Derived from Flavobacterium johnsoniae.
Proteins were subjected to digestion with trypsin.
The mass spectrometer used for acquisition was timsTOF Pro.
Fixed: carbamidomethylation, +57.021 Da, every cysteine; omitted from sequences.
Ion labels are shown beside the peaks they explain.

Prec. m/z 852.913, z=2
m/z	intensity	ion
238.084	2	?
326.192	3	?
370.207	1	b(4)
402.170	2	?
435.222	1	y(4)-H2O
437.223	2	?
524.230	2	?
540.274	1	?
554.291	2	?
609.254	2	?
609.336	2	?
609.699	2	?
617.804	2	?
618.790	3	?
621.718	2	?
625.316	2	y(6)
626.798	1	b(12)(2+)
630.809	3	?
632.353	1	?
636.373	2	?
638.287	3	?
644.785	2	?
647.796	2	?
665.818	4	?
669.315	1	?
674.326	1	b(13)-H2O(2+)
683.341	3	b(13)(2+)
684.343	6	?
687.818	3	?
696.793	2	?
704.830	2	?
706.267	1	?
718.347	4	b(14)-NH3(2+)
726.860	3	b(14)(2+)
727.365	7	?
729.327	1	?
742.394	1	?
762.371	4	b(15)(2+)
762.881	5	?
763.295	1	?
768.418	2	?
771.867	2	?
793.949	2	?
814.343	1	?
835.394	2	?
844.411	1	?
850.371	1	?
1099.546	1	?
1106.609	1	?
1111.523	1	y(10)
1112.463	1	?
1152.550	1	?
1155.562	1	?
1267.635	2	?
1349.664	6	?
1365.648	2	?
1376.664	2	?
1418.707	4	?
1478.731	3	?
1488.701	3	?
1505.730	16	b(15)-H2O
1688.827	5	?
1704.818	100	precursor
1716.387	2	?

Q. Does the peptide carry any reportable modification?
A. No, nothing to report.

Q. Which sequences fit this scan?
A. GQAISHKEDNATLSAY - very strong, 99%